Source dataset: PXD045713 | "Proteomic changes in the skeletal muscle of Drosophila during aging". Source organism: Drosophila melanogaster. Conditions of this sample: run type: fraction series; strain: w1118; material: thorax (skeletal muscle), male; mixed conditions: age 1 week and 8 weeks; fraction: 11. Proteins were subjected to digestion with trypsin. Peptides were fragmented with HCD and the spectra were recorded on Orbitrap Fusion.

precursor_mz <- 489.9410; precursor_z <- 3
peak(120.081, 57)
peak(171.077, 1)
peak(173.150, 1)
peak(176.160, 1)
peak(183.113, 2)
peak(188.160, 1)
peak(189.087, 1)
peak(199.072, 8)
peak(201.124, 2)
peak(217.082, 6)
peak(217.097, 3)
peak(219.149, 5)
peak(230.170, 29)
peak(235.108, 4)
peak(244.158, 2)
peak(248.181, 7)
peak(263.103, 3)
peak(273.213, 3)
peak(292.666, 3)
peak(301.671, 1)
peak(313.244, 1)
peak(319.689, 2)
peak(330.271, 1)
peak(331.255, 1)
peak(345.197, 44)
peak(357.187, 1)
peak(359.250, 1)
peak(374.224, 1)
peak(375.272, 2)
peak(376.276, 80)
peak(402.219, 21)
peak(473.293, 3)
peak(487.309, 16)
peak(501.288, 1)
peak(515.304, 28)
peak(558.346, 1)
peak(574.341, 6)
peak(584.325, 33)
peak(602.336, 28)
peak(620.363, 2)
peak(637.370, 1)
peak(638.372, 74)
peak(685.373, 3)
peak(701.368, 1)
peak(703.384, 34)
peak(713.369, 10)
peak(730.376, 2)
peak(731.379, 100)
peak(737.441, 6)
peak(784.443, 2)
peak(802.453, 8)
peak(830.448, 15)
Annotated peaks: 376.276 y1, 638.372 y3, 319.689 y3++, 737.441 y4, 345.197 b1, 402.219 b2, 515.304 b3, 602.336 b4, 731.379 b5, 830.448 b6, 359.250 y1-NH3, 473.293 y2-H2O, 620.363 y3-H2O, 584.325 b4-H2O, 713.369 b5-H2O, 374.224 a2, 487.309 a3, 574.341 a4, 703.384 a5, 802.453 a6, 183.113 int. IS-H2O, 189.087 int. SE-CO, 199.072 int. SE-H2O, 201.124 int. IS, 217.082 int. SE, 235.108 int. FD-CO, 263.103 int. FD, 120.081 imm. F, 230.170 tag ion
Possible identities:
1. [TMT6plex]-DGISEVFDK[TMT6plex] | 99%
Elemental formula: C60[13C]8H108N12[15N]2O21
Theoretical neutral mass: 1466.8023 Da
Precursor error: -0.7 ppm
Share of listed intensity explained: 93%
Backbone bonds with an ion: 7 of 8
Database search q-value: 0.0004
From protein: Aconitate hydratase, mitochondrial (mAcon1, Q9VIE8)
Protein positions: 438-446
Taxon: Drosophila melanogaster
Measured neutral mass: 1466.801 Da
Stretches of unproven order: F7-D8